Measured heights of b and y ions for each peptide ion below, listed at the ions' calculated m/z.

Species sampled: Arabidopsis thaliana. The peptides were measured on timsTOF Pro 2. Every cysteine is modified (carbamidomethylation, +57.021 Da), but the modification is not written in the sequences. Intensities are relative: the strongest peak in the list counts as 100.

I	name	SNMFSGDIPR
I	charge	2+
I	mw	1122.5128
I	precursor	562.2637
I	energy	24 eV
#m/z,I(rel),ion
272.172,55,y2
333.123,18,b3
385.256,38,y3
557.304,36,y5
644.336,100,y6
791.405,82,y7
922.445,39,y8
949.408,46,b9

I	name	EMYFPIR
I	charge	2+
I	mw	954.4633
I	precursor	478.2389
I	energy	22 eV
#m/z,I(rel),ion
261.090,100,b2
288.203,43,y2
385.256,84,y3
532.324,45,y4
695.388,46,y5
826.428,32,y6

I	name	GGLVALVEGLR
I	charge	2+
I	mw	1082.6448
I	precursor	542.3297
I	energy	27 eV
#m/z,I(rel),ion
327.203,37,b4
345.224,35,y3
474.267,27,y4
511.324,12,b6
573.336,22,y5
686.420,37,y6
757.457,100,y7
856.525,20,y8

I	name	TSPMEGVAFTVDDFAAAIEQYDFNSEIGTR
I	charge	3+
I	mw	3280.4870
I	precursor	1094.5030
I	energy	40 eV
#m/z,I(rel),ion
333.188,100,y3
446.272,95,y4
546.223,39,b5
662.347,83,y6
702.313,43,b7
773.350,25,b8
776.390,43,y7
920.418,45,b9
923.458,54,y8
1021.466,66,b10
1038.485,16,y9
1201.548,43,y10
1329.607,15,y11
1350.588,55,b13
1571.734,21,y13

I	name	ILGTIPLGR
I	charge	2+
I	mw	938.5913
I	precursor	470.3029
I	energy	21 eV
#m/z,I(rel),ion
345.224,42,y3
442.277,45,y4
555.361,37,y5
656.409,24,y6
713.430,100,y7
826.515,27,y8

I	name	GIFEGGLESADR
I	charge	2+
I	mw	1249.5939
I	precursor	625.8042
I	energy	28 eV
#m/z,I(rel),ion
318.181,43,b3
447.224,44,b4
448.215,58,y4
561.267,55,b6
577.258,32,y5
674.351,69,b7
690.342,50,y6
747.363,45,y7
804.385,100,y8
933.427,45,y9
1080.496,36,y10

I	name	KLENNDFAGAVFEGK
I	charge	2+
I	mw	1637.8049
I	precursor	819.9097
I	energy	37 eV
#m/z,I(rel),ion
371.229,57,b3
480.245,84,y4
579.314,55,y5
778.409,100,y8
861.410,55,b7
932.447,34,b8
989.469,66,b9
1040.505,46,y10
1306.643,29,b12

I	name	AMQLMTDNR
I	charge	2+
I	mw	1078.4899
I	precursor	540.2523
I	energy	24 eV
#m/z,I(rel),ion
289.162,100,y2
331.143,96,b3
404.189,42,y3
505.237,47,y4
636.277,61,y5
749.361,92,y6
877.420,74,y7

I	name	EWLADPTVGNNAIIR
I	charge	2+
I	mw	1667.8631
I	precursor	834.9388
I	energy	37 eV
#m/z,I(rel),ion
316.129,59,b2
401.287,31,y3
429.213,80,b3
472.324,66,y4
500.250,23,b4
586.367,23,y5
615.277,40,b5
757.432,100,y7
813.378,35,b7
856.500,32,y8
912.446,54,b8
957.548,34,y9
1054.600,58,y10
1169.627,24,y11
1240.664,12,y12
1353.749,19,y13
1381.675,19,b13

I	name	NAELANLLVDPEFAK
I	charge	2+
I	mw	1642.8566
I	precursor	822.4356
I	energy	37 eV
#m/z,I(rel),ion
315.130,52,b3
591.314,91,y5
706.341,91,y6
726.378,87,b7
805.409,44,y7
918.493,100,y8
1145.620,49,y10
1216.657,62,y11

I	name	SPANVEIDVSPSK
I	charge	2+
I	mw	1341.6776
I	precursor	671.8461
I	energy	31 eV
#m/z,I(rel),ion
331.198,48,y3
418.230,58,y4
469.241,100,b5
598.283,76,b6
632.325,60,y6
745.409,73,y7
826.394,48,b8
874.452,99,y8
973.520,39,y9
1012.495,36,b10
1087.563,51,y10
1158.600,67,y11

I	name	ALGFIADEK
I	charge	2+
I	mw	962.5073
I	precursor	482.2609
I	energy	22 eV
#m/z,I(rel),ion
242.150,71,b3
462.219,47,y4
502.302,68,b5
575.304,65,y5
722.372,55,y6
779.393,100,y7
892.477,81,y8

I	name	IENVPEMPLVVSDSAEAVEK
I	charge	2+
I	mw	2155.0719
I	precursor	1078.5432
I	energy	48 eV
#m/z,I(rel),ion
357.177,68,b3
456.245,100,b4
553.298,53,b5
813.381,56,b7
935.432,46,y9
1034.500,28,y10
1122.586,61,b10
1133.568,36,y11
1221.655,5,b11
1343.705,30,y13

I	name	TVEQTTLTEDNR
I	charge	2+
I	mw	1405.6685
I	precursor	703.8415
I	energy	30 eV
#m/z,I(rel),ion
404.189,14,y3
458.225,59,b4
533.231,8,y4
559.272,78,b5
634.279,100,y5
747.363,81,y6
848.411,63,y7
949.458,70,y8
1077.517,44,y9
1206.560,50,y10